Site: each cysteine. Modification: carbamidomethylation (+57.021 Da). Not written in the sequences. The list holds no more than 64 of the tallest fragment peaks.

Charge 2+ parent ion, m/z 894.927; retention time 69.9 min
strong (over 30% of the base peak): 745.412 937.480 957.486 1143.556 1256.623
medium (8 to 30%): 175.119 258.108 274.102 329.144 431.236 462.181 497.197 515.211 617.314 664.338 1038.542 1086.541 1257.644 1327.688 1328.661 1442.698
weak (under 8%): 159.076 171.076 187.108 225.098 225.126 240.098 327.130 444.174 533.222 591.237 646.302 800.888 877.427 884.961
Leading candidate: STSADALGEPDKWGQAR, 99%
Share of listed intensity explained: 77%
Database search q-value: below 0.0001
Protein match: Transglycosylase, Slt family (SPO3555, Q5LMK8)
Species: Ruegeria pomeroyi
Precursor neutral mass: 1787.839 Da
Residues the ladder does not order: S1-T2, S3-A4, P10-D11, G14-A16
Assignments:
159.076  internal-SA
171.076  b2-H2O
175.119  y1
258.108  b3-H2O
274.102  internal-SAD
329.144  b4-H2O
431.236  y4
444.174  b5-H2O
462.181  b5
515.211  b6-H2O
533.222  b6
617.314  y5
646.302  b7
664.338  y12^2+
745.412  y6
800.888  y15^2+
957.486  y8
1086.541  y9
1143.556  y10
1256.623  y11
1327.688  y12
1442.698  y13

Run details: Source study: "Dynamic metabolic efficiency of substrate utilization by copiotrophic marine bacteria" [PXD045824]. The study's record names Alteromonas macleodii and Ruegeria pomeroyi DSS-3. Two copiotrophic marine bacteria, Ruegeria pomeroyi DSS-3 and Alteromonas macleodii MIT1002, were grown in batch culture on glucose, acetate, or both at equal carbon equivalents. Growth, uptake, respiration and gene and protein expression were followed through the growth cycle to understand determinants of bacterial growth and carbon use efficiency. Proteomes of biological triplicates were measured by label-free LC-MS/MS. Recorded for this sample: strain: DSS-3; material: cells; medium: acetate. Digestion was done with trypsin. Acquired on Orbitrap Fusion.